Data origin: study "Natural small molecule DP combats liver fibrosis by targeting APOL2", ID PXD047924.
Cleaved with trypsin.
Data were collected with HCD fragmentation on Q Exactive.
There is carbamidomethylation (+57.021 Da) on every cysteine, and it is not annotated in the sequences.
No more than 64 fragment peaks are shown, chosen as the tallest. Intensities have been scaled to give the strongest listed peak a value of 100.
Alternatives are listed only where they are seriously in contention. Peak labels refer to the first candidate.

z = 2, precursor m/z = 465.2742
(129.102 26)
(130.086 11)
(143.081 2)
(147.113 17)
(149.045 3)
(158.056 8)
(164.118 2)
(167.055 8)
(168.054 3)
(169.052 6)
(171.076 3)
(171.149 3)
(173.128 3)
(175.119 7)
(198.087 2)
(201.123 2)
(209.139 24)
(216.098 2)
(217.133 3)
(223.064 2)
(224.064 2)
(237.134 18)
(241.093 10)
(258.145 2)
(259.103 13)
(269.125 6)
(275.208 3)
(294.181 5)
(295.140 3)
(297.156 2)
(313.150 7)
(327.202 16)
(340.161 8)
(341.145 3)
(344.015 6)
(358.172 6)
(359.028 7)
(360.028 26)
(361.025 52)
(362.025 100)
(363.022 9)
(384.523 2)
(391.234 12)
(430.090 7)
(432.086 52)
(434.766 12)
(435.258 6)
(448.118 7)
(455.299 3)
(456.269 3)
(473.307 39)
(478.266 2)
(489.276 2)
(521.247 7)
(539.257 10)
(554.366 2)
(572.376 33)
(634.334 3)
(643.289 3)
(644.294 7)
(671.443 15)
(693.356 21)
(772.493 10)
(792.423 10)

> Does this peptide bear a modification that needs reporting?
Yes. Present: carbamylation on the N-terminus.

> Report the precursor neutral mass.
928.534 Da, i.e. (m/z − 1.00728) × 2.

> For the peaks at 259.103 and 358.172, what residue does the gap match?
The two peaks differ by 99.069; this matches valine (V), residue mass 99.068.

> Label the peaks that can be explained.
y1 +K at 147.113, y2 +K at 275.208, y4 +PT at 473.307, y5 +V at 572.376, y6 +V at 671.443, y7 +T at 772.493, b1 +[+43.0058]-N at 158.056, b2 +T at 259.103, b3 +V at 358.172, y1-H2O at 129.102, y1-NH3 at 130.086, y4-H2O at 455.299, y5-H2O at 554.366, b2-H2O at 241.093, b3-H2O at 340.161, b3-NH3 at 341.145, precursor-H2O 2+ at 456.269, internal PTK at 327.202

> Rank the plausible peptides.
{"[+43.0058]-NTVVPTKK": "85%", "other": "15%"}